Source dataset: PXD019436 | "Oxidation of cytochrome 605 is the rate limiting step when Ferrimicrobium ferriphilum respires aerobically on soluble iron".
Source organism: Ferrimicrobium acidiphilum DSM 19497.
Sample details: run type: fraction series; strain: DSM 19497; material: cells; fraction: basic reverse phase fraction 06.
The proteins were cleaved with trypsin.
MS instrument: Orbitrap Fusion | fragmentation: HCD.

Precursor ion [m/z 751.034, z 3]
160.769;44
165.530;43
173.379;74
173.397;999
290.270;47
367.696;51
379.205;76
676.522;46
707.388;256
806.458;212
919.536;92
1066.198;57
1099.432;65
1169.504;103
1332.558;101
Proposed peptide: ADGYGFQVEMAYLVSQLGFR - 0.90
Elemental formula: C103H151N25O30S | Share of listed intensity explained: 37% | Bond coverage: 5 of 19 | Protein match: Undecaprenyl-phosphate mannosyltransferase (FEAC_23820, A0A0D8FRK5) | Taxon: Ferrimicrobium acidiphilum | Observed mass: 2250.080 Da | Stretches of unproven order: A1-A11, S15-L17, G18-R20
Ions assigned:
160.769;44 (none)
165.530;43 (none)
173.379;74 (none)
173.397;999 (none)
290.270;47 (none)
367.696;51 (none)
379.205;76 (y3)
676.522;46 (none)
707.388;256 (y6)
806.458;212 (y7)
919.536;92 (y8)
1066.198;57 (none)
1099.432;65 (none)
1169.504;103 (b11)
1332.558;101 (b12)